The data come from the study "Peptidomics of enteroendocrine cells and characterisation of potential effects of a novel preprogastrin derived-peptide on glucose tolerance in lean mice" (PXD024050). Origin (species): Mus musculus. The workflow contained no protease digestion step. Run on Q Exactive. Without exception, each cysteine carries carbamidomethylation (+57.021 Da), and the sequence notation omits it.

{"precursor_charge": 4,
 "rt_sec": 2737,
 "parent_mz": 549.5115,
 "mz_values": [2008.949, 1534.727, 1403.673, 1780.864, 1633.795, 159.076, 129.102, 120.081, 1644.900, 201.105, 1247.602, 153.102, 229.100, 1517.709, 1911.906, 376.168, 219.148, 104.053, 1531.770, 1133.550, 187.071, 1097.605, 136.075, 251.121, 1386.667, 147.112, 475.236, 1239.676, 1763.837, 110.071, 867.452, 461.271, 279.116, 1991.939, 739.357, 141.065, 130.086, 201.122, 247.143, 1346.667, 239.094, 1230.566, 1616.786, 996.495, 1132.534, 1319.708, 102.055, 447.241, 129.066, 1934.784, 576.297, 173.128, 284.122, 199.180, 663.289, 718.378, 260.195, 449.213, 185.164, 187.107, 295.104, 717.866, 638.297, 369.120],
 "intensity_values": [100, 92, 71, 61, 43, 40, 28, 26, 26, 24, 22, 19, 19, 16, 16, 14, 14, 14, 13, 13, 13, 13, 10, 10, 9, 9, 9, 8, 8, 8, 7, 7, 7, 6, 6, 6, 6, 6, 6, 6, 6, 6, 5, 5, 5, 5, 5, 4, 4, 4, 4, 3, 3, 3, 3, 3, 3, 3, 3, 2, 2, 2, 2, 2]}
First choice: DAPMFVMGVNHEKYDNSLK, probability 99%
Mass error: -0.8 ppm
Intensity explained: 85%
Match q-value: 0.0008
Measured neutral mass: 2194.017 Da
Peak annotations: 102.055 is imm E | 104.053 is imm M | 110.071 is imm H | 120.081 is imm F | 129.102 is y1-18 | 130.086 is y1-17 | 136.075 is imm Y | 147.112 is y1 | 159.076 is a2 | 173.128 is SL-28 internal | 187.071 is b2 | 201.105 is PM-28 internal | 201.122 is SL internal | 219.148 is FV-28 internal | 229.100 is PM internal | 247.143 is FV internal | 251.121 is MF-28 internal | 260.195 is y2 | 279.116 is MF internal | 284.122 is b3 | 376.168 is PMF internal | 461.271 is y4 | 475.236 is PMFV internal | 576.297 is y5 | 739.357 is y6 | 867.452 is y7 | 996.495 is y8 | 1133.550 is y9 | 1230.566 is y10-17 | 1247.602 is y10 | 1346.667 is y11 | 1386.667 is y12-17 | 1403.673 is y12 | 1517.709 is y13-17 | 1534.727 is y13 | 1616.786 is y14-17 | 1633.795 is y14 | 1763.837 is y15-17 | 1780.864 is y15 | 1911.906 is y16 | 1991.939 is y17-17 | 2008.949 is y17